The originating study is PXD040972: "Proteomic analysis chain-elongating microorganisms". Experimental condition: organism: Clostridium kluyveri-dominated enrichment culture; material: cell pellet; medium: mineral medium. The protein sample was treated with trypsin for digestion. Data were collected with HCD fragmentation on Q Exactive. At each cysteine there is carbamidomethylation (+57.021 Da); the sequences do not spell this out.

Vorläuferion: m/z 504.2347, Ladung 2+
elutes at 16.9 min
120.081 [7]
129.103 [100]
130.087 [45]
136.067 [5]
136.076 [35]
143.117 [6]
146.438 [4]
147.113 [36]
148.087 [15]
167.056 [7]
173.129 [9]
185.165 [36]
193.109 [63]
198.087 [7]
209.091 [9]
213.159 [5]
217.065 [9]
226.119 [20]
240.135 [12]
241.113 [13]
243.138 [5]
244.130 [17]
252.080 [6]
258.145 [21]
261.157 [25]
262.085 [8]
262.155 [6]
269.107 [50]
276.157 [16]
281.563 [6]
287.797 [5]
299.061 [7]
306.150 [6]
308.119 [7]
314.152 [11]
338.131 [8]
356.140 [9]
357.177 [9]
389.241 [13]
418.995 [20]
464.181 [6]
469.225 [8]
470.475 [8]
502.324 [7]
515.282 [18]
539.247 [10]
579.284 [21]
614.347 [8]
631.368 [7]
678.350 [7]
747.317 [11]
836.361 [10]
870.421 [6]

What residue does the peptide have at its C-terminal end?
K, that is, lysine.

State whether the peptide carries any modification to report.
No, nothing to report.

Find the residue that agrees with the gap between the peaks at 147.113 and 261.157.
Observed 114.044, residue mass 114.043, matched to asparagine (N).

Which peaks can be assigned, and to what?
  147.113 y1
  261.157 y2
  539.247 y4
  269.107 b2
  356.140 b3
  469.225 b4
  747.317 b6
  129.103 y1-H2O
  130.087 y1-NH3
  244.130 y2-NH3
  338.131 b3-H2O
  241.113 a2
  136.076 imm Y

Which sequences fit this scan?
HMSLYDNK
Est. probability: 98%

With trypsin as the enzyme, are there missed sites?
Missed sites: 0.

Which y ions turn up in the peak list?
y1, y2 and y4.

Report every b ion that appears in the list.
b2, b3, b4 and b6.